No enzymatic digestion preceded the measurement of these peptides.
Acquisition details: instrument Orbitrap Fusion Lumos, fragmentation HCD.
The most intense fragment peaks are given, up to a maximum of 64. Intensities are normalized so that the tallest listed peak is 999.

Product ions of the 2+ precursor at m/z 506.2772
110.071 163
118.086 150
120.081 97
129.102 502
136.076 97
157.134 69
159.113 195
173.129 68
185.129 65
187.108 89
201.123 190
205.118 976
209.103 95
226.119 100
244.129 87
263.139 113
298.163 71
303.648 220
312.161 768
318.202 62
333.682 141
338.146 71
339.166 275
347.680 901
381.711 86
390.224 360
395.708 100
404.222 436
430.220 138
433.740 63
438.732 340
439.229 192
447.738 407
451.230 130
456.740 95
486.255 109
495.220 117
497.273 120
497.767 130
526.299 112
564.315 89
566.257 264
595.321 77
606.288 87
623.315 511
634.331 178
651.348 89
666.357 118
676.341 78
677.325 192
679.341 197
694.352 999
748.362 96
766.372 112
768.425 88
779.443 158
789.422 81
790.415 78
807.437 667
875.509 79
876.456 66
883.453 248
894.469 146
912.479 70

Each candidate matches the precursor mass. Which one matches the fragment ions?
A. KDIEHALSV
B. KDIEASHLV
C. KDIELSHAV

A, namely KDIEHALSV. In terms of matched b and y ions, the counts are 16 for A, 8 for B and 8 for C.

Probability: 0.99
Peaks accounted for: 118.086 (y1), 205.118 (y2), 318.202 (y3), 526.299 (y5), 768.425 (y7), 883.453 (y8), 244.129 (b2), 486.255 (b4), 623.315 (b5), 312.161 (b5++), 694.352 (b6), 347.680 (b6++), 807.437 (b7), 404.222 (b7++), 894.469 (b8), 447.738 (b8++), 187.108 (y2-H2O), 226.119 (b2-H2O), 606.288 (b5-NH3), 303.648 (b5-NH3++), 676.341 (b6-H2O), 677.325 (b6-NH3), 339.166 (b6-NH3++), 789.422 (b7-H2O), 790.415 (b7-NH3), 395.708 (b7-NH3++), 876.456 (b8-H2O), 438.732 (b8-H2O++), 439.229 (b8-NH3++), 595.321 (a5), 666.357 (a6), 779.443 (a7), 497.273 (p-H2O++), 497.767 (p-NH3++), 157.134 (int(AL-CO)), 173.129 (int(LS-CO)), 185.129 (int(AL)), 201.123 (int(LS)), 209.103 (int(HA)), 338.146 (int(EHA)), 451.230 (int(IEHA)), 495.220 (int(DIEH)), 110.071 (imm H)